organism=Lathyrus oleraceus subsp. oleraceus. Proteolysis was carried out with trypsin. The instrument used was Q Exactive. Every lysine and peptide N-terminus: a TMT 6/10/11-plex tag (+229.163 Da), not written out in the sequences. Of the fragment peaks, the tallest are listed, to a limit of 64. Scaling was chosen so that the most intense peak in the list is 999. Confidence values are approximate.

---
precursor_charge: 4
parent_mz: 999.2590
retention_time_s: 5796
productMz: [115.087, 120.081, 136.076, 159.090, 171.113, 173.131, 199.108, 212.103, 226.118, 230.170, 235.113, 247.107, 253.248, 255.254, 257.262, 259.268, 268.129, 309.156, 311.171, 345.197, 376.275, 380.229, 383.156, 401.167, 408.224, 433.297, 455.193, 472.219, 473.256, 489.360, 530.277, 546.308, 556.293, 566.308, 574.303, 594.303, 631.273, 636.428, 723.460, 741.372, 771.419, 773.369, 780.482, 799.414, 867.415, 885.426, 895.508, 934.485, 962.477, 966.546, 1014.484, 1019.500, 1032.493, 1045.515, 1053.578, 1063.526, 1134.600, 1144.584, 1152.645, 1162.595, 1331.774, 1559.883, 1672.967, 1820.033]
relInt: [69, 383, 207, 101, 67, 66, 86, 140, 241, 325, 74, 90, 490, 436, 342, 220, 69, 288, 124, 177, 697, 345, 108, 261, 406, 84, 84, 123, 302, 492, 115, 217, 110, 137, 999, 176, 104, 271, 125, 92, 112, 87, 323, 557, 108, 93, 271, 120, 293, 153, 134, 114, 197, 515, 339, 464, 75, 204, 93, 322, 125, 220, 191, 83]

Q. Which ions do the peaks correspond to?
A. 376.275 y(1) +K | 489.360 y(2) +L | 636.428 y(3) +F | 723.460 y(4) +S | 780.482 y(5) +G | 895.508 y(6) +D | 966.546 y(7) +A | 1053.578 y(8) +S | 1152.645 y(9) +V | 345.197 b(1) +D | 473.256 b(2) +Q | 574.303 b(3) +T | 799.414 b(5) +PQ | 962.477 b(6) +Y | 1063.526 b(7) +T | 1162.595 b(8) +V | 556.293 b(3)-H2O | 1045.515 b(7)-H2O | 1144.584 b(8)-H2O | 546.308 a(3) | 771.419 a(5) | 934.485 a(6) | 1134.600 a(8) | 171.113 internal-TP-CO | 199.108 internal-TP | 212.103 internal-PN | 226.118 internal-PQ | 309.156 internal-PPN | 311.171 internal-PNV | 401.167 internal-PTSD | 408.224 internal-VPPN | 594.303 internal-PPNVW | 741.372 internal-PPNVWF | 120.081 immonium F | 136.076 immonium Y | 159.090 immonium W | 230.170 whole tag

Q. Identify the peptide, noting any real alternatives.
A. DQTPQYTVPPNVWFGSFPTSDFTVSADGSFLK, 0.99

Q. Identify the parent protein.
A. DUF985 domain-containing protein (KIW84_040664, A0A9D4X603, Pisum sativum), residues 106 to 137.

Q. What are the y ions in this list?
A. y1, y2, y3, y4, y5, y6, y7, y8 and y9.